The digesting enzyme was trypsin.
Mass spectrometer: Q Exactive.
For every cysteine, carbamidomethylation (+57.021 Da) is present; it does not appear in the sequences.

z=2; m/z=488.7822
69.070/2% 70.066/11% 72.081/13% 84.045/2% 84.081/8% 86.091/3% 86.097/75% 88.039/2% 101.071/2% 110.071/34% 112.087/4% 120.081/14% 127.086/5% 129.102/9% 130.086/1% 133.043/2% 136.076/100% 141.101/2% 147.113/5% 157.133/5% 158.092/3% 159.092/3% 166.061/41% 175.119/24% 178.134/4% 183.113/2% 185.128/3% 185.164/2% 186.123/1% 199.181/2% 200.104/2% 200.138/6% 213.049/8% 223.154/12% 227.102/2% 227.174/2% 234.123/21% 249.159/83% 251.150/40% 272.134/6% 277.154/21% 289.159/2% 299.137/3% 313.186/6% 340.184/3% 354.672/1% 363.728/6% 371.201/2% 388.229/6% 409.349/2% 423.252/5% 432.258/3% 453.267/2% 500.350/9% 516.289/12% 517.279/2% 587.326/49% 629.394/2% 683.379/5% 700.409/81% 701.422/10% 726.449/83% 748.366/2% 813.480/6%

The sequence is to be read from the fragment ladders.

Neutral precursor mass: 975.550 Da, from m/z 488.7822 at charge 2+.

y-ion series, C-terminus onward, starting at 19.018 (water plus a proton):
y1 175.119: +156.101 = R
y2 289.159: +114.040 = N
y3 388.229: +99.070 = V
y4 516.289: +128.060 = Q
y5 587.326: +71.037 = A
y6 700.409: +113.083 = L/I
Final y -> MH+: 276.15 = a gap that may be L/I + Y (this step gives no order)

What the steps support is [gap 276.15]LAQVNR; they leave the rest open. Leu and Ile weigh the same, so both are written L.

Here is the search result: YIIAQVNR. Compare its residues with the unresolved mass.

- YI: calculated 276.147, observed 276.15
Calculated mass 975.550 Da; observed 975.550 Da.

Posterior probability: 99%
Ions assigned: 72.081 is V immonium | 84.045 is Q-NH3 immonium | 86.097 is L/I immonium | 101.071 is Q immonium | 112.087 is R-NH3 immonium | 136.076 is Y immonium | 157.133 is int IA-CO | 158.092 is y1-NH3 | 175.119 is y1 | 185.128 is int IA | 199.181 is int II-CO | 200.104 is int AQ | 227.174 is int II | 249.159 is a2 | 272.134 is y2-NH3 | 277.154 is b2 | 289.159 is y2 | 313.186 is int IAQ | 371.201 is y3-NH3 | 388.229 is y3 | 516.289 is y4 | 587.326 is y5 | 683.379 is y6-NH3 | 700.409 is y6